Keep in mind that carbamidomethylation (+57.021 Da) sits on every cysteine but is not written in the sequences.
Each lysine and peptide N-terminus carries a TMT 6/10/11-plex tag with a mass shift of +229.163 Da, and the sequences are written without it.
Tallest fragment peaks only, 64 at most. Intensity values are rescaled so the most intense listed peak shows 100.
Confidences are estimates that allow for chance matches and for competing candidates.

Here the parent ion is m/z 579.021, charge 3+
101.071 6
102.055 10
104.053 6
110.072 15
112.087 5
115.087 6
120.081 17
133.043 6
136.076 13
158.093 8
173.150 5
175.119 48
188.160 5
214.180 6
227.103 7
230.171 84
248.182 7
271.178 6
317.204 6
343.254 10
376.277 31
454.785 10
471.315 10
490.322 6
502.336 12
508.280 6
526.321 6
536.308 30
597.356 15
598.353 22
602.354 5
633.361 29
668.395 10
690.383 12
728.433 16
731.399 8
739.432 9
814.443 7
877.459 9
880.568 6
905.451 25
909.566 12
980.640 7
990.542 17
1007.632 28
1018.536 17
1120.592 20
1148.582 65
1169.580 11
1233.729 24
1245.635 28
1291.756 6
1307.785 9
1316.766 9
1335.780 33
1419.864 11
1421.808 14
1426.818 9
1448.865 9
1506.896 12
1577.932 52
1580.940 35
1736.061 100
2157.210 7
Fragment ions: immonium E 102.055 | immonium R-NH3 112.087 | immonium F 120.081 | y1-NH3 158.093 | y1 175.119 | cleaved tag 230.171 | y2-NH3 271.178 | b1 317.204 | b4²⁺ 454.785 | y4 502.336 | y6 728.433 | b5 1007.632 | b7 1233.729 | b8-H2O 1316.766
Candidate sequences:
1. SFSKVPETLLR (0.98)
Mods: only the fixed ones; Backbone bonds with an ion: 5 of 10; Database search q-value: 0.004; Precursor neutral mass: 1734.041 Da; Stretches of unproven order: F2-K4, P6-E7, T8-L10

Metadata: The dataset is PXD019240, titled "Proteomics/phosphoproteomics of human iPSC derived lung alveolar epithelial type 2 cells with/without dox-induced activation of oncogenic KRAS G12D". This one is from Homo sapiens. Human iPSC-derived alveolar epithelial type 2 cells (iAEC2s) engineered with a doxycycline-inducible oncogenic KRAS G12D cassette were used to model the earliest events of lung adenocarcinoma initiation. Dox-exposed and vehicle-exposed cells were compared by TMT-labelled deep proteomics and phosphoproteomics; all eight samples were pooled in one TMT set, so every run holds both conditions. Sample conditions: strain: iPSC line with NKX2-1 GFP and SFTPC tdTomato reporters; material: iPSC-derived alveolar epithelial type 2 cells; genotype: doxycycline-inducible KRAS G12D in AAVS1; extract: whole proteome; tmt mix: doxycycline vs vehicle. Proteolysis was carried out with trypsin. The experiment used Q Exactive HF-X as its mass spectrometer. These are deconvoluted peaks, so an ion of higher charge, the precursor included, can appear at its 1+ m/z.